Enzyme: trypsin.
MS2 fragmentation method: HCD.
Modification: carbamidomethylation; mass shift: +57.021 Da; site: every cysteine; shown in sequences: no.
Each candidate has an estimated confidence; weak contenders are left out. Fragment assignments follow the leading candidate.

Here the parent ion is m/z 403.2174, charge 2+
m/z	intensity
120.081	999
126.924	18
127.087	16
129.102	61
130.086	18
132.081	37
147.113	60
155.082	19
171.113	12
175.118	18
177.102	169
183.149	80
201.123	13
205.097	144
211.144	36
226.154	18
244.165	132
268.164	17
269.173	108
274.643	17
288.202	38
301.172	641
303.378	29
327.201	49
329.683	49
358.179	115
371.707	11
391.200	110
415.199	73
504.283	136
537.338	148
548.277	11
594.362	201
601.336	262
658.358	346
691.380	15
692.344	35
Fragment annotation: y1 (147.113) | y2 (244.165) | y3 (391.200) | y4 (504.283) | y5 (601.336) | y5^2 (301.172) | y6 (658.358) | y6^2 (329.683) | b2 (205.097) | y1-18 (129.102) | y1-17 (130.086) | y2-18 (226.154) | y3-64 (327.201) | y5-64 (537.338) | y5-64^2 (269.173) | y6-64 (594.362) | a2 (177.102) | int GP-28 (127.087) | int GP (155.082) | int PI-28 (183.149) | int PI (211.144) | int GPI (268.164) | int PIM[Oxidation] (358.179) | int GPIM[Oxidation] (415.199) | imm. F (120.081)
Leading candidate: FGPIM[Oxidation]PK
ID confidence: confident
Mass error: -0.2 ppm; Explained intensity: 94%; Precursor neutral mass: 804.420 Da; Order taken from the database: none